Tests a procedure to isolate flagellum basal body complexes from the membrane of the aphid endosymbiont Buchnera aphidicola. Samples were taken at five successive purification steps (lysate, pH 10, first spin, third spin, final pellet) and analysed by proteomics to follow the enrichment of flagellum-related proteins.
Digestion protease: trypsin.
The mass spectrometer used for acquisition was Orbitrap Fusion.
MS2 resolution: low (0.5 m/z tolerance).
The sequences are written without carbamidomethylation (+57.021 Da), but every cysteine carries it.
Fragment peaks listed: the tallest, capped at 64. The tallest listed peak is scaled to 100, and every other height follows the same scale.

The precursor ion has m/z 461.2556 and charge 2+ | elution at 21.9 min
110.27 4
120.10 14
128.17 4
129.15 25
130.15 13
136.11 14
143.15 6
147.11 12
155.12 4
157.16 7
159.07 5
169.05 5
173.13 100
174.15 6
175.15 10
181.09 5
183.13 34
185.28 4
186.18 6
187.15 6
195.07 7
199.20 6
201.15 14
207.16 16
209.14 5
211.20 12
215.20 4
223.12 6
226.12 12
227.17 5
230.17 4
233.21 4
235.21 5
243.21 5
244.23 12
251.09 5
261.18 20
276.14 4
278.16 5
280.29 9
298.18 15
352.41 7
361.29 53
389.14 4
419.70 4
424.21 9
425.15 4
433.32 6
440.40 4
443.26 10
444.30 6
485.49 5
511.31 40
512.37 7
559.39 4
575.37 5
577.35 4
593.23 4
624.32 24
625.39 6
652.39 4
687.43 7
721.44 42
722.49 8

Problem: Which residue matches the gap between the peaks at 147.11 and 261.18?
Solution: With a residue mass of 114.04, asparagine (N) matches the gap of 114.07.

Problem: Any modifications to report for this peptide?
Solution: No, none.

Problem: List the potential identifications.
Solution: SLPLSYNK [99%]

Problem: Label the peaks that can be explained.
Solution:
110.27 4 ?
120.10 14 ?
128.17 4 ?
129.15 25 y1-H2O
130.15 13 ?
136.11 14 immonium Y
143.15 6 ?
147.11 12 y1
155.12 4 ?
157.16 7 ?
159.07 5 ?
169.05 5 ?
173.13 100 a2
174.15 6 ?
175.15 10 ?
181.09 5 ?
183.13 34 b2-H2O
185.28 4 ?
186.18 6 ?
187.15 6 ?
195.07 7 ?
199.20 6 ?
201.15 14 b2
207.16 16 ?
209.14 5 ?
211.20 12 ?
215.20 4 ?
223.12 6 ?
226.12 12 ?
227.17 5 ?
230.17 4 ?
233.21 4 ?
235.21 5 ?
243.21 5 y2-H2O
244.23 12 y2-NH3
251.09 5 ?
261.18 20 y2
276.14 4 ?
278.16 5 ?
280.29 9 b3-H2O
298.18 15 b3
352.41 7 ?
361.29 53 y6^2
389.14 4 ?
419.70 4 ?
424.21 9 y3
425.15 4 ?
433.32 6 ?
440.40 4 ?
443.26 10 ?
444.30 6 ?
485.49 5 ?
511.31 40 y4
512.37 7 y4 M+1
559.39 4 ?
575.37 5 ?
577.35 4 ?
593.23 4 ?
624.32 24 y5
625.39 6 y5 M+1
652.39 4 ?
687.43 7 ?
721.44 42 y6
722.49 8 y6 M+1